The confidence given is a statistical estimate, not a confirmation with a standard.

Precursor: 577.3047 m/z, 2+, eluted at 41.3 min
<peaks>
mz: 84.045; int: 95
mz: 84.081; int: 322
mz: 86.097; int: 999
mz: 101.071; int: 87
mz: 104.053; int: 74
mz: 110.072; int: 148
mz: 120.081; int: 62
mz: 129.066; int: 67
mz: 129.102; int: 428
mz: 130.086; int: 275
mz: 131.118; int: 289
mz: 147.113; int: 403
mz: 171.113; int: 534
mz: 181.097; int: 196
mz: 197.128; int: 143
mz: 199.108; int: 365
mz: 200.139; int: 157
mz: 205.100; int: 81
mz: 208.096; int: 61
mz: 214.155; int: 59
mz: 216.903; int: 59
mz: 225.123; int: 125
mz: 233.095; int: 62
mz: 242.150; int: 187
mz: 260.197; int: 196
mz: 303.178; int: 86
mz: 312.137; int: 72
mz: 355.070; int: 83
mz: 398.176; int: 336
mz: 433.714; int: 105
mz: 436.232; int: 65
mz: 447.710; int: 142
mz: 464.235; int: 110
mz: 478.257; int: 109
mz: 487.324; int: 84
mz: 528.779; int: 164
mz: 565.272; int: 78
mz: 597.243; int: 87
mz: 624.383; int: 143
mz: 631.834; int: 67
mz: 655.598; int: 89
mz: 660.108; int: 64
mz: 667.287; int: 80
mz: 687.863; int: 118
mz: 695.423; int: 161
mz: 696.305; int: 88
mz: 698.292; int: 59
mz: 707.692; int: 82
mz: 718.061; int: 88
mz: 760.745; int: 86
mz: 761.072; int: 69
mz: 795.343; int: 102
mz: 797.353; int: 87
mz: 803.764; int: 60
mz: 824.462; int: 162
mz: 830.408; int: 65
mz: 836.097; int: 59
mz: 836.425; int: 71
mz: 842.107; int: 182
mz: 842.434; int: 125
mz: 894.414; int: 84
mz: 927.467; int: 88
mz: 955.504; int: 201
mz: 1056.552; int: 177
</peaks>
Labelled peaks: 147.113 y1 +K, 260.197 y2 +I, 487.324 y4 +QV, 624.383 y5 +H, 695.423 y6 +A, 824.462 y7 +E, 955.504 y8 +M, 478.257 y8++, 1056.552 y9 +T, 528.779 y9++, 199.108 b2 +PT, 667.287 b6, 795.343 b7 +Q, 398.176 b7++, 894.414 b8 +V, 447.710 b8++, 129.102 y1-H2O, 130.086 y1-NH3, 181.097 b2-H2O, 312.137 b3-H2O, 171.113 a2, 205.100 int TM-CO, 233.095 int TM, 436.232 int AHQV, 84.045 imm E-H2O, 84.081 imm K-NH3, 86.097 imm L/I, 101.071 imm Q, 104.053 imm M, 110.072 imm H
Shortlist: {"PTMEAHQVIK": "99%"}
Modified residues: none; Monoisotopic mass: 1152.5961 Da; Error: -1.1 ppm; Intensity explained: 66%; Bond coverage: 9 of 9; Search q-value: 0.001; Source protein: E3 ubiquitin-protein ligase MYCBP2 (Mycbp2, Q7TPH6); Location: 3408-3417; Organism: Mus musculus; Peptide ends: one end was not made by the enzyme; Residues the ladder does not order: none

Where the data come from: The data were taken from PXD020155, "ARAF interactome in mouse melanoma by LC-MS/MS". Taxonomy: Mus musculus. Experimental condition: strain: NRAS-mutated mouse melanoma cells; material: cultured melanoma cells; medium: HAM F-12 with 10% fetal bovine serum; extract: anti-ARAF immunoprecipitation, on-bead tryptic digest. Proteolysis: trypsin. The measurements used Q Exactive HF-X as the mass spectrometer and HCD for fragmentation.